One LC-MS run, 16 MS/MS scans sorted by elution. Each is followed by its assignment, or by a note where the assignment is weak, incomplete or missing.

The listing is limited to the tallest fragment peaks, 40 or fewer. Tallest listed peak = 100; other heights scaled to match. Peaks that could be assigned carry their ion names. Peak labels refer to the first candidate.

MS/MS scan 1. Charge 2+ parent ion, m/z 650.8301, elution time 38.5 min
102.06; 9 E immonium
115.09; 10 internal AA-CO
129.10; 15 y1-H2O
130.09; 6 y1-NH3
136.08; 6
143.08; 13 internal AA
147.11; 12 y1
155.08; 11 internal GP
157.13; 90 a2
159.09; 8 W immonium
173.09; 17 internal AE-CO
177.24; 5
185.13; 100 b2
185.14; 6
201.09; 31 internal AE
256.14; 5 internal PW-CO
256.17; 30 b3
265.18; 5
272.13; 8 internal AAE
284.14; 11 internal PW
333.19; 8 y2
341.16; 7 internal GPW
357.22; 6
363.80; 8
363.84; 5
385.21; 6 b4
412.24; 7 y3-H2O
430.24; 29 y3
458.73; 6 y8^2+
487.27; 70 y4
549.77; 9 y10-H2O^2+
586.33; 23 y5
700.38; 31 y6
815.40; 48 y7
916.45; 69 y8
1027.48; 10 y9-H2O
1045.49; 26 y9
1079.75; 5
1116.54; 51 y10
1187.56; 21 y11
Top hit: LAAETN[Deamidated]NVGPWK, strong

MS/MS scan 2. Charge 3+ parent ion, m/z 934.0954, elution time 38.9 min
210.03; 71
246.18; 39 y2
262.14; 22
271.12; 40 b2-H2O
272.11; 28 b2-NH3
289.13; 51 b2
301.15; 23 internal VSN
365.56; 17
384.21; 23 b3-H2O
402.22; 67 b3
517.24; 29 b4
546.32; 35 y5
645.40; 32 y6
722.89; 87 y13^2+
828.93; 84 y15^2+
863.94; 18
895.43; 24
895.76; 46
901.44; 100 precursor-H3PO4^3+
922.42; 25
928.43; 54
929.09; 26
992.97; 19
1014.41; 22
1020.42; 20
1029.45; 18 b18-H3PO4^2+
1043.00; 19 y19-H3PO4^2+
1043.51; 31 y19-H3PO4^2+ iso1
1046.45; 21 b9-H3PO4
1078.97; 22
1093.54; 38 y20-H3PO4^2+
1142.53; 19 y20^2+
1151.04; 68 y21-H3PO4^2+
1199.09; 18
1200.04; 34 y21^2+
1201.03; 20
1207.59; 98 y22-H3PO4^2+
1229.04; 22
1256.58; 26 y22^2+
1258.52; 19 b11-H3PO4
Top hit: C[Carbamidomethyl]KLDTTEES[Phospho]PDERENTAVVSNVVK, moderate; alternatively C[Carbamidomethyl]KLDTT[Phospho]EESPDERENTAVVSNVVK, very weak
The site of the modification is ambiguous.
From protein: Coilin (COIL, Q8RWK8)

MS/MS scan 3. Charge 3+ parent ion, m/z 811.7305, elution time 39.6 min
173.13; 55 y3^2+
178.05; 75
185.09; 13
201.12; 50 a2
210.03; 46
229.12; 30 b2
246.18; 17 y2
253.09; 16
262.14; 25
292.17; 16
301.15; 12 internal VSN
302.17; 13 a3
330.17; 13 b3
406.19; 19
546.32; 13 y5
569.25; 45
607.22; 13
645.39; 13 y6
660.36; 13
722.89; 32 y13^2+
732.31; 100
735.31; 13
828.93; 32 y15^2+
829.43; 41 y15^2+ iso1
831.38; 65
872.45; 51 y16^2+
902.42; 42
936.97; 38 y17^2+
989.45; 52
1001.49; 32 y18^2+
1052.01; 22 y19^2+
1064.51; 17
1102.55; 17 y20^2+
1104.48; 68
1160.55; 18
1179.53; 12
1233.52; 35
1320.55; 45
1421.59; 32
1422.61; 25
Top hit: LDTTEESPDERENTAVVSNVVK isolated at M+1, very strong
From protein: Coilin (COIL, Q8RWK8)

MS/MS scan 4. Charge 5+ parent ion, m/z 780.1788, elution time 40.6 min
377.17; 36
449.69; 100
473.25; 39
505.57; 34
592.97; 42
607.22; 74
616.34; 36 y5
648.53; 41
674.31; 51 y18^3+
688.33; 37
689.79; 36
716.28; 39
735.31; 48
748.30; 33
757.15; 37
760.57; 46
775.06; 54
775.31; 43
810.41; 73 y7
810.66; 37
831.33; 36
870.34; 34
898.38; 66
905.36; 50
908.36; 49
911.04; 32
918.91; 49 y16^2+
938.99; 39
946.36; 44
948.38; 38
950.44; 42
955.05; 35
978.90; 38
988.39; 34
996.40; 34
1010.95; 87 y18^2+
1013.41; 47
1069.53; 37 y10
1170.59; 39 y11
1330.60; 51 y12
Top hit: VPGVTKTEVGYSHGIVHNPSYEDVC[Carbamidomethyl]TGTTGHNEVVR isolated at M+1, weak; alternatively VPGVTKTEVGYSHGIVHN[Deamidated]PSYEDVC[Carbamidomethyl]TGTTGHNEVVR, very weak
The 1 Da shift has two readings: isotope or deamidation.

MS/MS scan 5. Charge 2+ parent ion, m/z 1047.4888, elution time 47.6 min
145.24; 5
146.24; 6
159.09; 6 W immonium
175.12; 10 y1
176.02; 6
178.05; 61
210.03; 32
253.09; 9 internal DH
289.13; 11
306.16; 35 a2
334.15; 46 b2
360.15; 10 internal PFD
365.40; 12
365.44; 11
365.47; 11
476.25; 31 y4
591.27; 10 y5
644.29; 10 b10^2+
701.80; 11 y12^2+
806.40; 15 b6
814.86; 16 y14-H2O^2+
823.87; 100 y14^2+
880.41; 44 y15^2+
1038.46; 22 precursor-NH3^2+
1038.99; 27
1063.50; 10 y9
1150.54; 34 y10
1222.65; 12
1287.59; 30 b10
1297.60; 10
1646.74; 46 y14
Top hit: WFLPFDHSQESKDATER isolated at M+1, very strong

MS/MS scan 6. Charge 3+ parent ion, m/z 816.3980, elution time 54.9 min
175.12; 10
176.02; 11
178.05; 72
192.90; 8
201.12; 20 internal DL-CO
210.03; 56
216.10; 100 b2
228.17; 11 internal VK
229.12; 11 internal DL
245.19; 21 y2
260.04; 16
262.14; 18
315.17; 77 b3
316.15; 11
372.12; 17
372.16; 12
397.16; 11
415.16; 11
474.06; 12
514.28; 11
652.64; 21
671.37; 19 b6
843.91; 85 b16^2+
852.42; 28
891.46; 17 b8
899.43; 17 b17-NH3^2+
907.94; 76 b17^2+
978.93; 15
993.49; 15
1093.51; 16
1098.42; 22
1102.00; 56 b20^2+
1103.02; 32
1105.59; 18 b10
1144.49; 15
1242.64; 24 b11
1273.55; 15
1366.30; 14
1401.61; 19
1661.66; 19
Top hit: SQVVKEGYTIHGNTGDQWSDLL, strong

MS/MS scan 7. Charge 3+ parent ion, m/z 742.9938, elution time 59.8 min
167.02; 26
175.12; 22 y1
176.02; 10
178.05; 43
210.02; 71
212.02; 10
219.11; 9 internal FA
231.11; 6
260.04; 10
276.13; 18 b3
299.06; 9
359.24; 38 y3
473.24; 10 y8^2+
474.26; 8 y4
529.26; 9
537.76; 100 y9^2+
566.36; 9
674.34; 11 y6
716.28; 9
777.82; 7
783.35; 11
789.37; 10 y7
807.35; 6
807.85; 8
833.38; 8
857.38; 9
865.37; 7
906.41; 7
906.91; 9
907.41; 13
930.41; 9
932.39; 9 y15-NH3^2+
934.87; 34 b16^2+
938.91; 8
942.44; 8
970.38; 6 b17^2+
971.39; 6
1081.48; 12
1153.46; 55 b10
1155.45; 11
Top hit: AGFAFVYMEDERDAEDAIR, carrying a sodium ion in place of a proton (+21.982 Da) at an undetermined site, strong

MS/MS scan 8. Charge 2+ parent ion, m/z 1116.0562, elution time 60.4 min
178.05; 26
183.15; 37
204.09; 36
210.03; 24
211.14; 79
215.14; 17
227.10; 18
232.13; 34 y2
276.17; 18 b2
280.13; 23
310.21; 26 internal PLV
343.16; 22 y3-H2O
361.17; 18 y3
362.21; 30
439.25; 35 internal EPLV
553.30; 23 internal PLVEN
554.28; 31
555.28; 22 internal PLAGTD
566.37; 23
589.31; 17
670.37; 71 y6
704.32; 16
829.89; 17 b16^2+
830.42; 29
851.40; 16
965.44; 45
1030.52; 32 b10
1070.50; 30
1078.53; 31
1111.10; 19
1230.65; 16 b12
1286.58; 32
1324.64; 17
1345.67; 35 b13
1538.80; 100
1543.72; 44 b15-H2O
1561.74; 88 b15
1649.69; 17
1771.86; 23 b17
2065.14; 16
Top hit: FKPLAGTDEASLDSEPLVENV, strong
From protein: Coilin (COIL, Q8RWK8)

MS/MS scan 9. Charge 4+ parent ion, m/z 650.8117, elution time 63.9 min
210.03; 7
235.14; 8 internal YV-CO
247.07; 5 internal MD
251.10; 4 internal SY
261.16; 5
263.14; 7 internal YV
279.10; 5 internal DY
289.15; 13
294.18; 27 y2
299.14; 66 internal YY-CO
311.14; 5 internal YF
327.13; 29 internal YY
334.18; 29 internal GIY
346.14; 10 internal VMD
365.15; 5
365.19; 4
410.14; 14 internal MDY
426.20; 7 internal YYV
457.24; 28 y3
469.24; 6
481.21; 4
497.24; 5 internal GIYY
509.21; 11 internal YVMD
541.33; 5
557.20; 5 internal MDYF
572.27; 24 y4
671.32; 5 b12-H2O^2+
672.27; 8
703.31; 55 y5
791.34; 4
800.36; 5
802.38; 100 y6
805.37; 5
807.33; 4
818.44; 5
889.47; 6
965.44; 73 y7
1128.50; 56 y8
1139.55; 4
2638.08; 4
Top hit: PFNAASYYYPKGIYYVMDYFK, strong

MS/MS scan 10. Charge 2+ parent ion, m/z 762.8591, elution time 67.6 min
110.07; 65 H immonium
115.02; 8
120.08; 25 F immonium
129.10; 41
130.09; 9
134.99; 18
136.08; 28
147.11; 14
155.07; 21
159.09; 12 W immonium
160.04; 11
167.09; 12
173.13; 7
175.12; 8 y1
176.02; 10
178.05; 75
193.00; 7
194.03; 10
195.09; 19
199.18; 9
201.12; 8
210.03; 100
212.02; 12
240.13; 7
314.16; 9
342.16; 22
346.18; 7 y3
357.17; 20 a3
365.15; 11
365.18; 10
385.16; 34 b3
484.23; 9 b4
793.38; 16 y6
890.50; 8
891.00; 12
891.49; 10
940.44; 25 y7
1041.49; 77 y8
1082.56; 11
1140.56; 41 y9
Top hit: [Carbamyl]-FGHVTFFWNGNR, moderate

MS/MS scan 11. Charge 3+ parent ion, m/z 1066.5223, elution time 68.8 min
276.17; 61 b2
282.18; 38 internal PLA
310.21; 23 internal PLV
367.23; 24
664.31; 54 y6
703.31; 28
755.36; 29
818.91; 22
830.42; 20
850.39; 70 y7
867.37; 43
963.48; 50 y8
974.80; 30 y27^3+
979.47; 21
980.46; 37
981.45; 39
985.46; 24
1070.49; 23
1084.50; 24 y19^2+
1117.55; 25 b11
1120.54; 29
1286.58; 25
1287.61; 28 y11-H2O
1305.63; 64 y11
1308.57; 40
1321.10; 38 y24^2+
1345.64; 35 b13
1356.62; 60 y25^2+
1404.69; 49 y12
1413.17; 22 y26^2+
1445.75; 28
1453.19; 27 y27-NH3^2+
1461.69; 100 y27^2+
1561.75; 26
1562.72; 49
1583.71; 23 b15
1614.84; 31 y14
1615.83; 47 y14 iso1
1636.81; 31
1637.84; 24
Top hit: FKPLAGTDEASLDSEPLVENVLWNGNMTK plus a sodium ion in place of a proton (+21.982 Da), site not determined, weak

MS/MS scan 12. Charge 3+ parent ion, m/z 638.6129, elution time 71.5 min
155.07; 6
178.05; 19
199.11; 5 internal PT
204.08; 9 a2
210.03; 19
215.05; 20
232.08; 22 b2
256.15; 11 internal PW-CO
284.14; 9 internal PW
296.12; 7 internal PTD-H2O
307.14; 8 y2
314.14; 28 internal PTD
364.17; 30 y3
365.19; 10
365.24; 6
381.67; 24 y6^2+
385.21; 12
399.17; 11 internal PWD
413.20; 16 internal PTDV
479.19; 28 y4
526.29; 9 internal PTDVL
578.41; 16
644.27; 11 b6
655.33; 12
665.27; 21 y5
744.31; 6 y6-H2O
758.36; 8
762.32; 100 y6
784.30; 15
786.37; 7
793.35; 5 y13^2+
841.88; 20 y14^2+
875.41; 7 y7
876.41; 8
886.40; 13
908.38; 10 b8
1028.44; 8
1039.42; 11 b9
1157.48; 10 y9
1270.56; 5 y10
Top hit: AC[Carbamidomethyl]PTDVLEMIPWDGC[Carbamidomethyl]K + a sodium ion in place of a proton (+21.982 Da) (site open), strong
From protein: Photosystem I iron-sulfur center (psaC, P62090)

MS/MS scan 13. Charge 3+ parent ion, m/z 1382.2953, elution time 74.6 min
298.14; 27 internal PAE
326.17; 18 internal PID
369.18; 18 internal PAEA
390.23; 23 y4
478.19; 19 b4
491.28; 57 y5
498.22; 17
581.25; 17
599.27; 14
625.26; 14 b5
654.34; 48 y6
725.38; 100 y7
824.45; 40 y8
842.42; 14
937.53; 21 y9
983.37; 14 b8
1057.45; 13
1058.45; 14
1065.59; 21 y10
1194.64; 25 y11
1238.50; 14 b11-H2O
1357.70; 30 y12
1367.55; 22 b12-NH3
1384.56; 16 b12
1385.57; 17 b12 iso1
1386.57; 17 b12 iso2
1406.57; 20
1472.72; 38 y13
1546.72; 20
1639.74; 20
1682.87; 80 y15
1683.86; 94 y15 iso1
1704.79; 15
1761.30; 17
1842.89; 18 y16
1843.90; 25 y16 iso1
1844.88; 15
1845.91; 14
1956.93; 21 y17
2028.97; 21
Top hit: YAQDFNEDATTQPAEAETLANC[Carbamidomethyl]PIDYEQLVAYTGSVK + a sodium ion in place of a proton (+21.982 Da) (site open), weak

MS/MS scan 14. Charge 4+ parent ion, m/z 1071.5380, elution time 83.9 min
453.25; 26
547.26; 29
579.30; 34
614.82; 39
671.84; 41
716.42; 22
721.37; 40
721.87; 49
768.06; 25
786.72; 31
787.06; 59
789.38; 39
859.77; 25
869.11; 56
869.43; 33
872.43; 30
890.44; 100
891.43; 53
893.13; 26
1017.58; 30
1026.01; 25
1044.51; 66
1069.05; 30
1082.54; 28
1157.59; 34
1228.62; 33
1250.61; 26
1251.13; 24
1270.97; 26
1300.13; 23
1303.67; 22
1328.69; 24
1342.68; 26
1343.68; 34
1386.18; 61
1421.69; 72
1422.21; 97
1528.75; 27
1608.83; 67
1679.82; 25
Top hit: unassigned

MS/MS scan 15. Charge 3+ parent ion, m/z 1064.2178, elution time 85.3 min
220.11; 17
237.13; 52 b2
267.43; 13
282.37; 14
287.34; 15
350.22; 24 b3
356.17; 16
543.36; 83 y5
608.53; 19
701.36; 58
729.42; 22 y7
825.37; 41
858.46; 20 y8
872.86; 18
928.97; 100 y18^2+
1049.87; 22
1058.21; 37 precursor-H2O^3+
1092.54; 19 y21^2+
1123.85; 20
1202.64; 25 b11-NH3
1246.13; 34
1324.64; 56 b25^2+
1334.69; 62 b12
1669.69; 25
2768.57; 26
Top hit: VHILTDGRDVLDGSSVGFVETLEADLAALR + a sodium ion in place of a proton (+21.982 Da) (site open), weak

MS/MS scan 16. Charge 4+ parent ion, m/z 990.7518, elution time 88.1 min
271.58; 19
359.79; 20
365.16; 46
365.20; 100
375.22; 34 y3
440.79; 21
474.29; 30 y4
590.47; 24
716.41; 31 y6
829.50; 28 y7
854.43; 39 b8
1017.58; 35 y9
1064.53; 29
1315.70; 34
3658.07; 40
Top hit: QDIETPGLANVAATVMNLHGFVAPSDYETSLIEVVEK isolated at M+2, weak

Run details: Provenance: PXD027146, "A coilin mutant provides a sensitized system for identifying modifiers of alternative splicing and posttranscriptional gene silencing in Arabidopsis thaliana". Sampled organism(s): Arabidopsis thaliana. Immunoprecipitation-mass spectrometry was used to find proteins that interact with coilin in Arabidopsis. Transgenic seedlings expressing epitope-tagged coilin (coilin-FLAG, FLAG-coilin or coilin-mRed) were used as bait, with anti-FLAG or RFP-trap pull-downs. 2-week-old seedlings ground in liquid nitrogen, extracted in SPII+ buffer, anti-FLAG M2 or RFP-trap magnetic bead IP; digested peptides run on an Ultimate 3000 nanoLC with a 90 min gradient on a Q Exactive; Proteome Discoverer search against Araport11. Cleavage enzyme: trypsin. Mass spectrometer Q Exactive, fragmentation HCD.